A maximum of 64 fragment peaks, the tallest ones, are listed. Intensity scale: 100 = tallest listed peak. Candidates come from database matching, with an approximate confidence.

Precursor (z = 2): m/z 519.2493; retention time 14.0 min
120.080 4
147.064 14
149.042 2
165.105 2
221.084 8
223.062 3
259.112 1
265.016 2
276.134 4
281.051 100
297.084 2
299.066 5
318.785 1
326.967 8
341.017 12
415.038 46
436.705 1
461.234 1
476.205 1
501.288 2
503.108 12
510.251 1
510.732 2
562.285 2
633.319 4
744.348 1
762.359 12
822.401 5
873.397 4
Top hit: FQEATEANK, probability 0.90
Molecular formula: C44H68N12O17 | Calculated mass: 1036.4825 Da | Precursor mass error: +1.5 ppm | Bonds covered: 4 of 8 | Taxon: Actinidia chinensis | Measured neutral mass: 1036.484 Da
Marked peaks: y4 = 461.234, y5 = 562.285, y6 = 633.319, y7 = 762.359, b2 = 276.134, y7-H2O = 744.348, y8-NH3 = 873.397, y8-H2O++ = 436.705, precursor-NH3++ = 510.732, immonium F = 120.080

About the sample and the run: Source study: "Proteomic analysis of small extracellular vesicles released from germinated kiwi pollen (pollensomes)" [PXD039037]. The sample comes from Actinidia chinensis. The sample: material: extracellular vesicles from pollen; treatment: germinated pollen; medium: germination medium (10% sucrose, boric acid, calcium nitrate). The proteins were cleaved with trypsin. Recorded on TripleTOF 6600.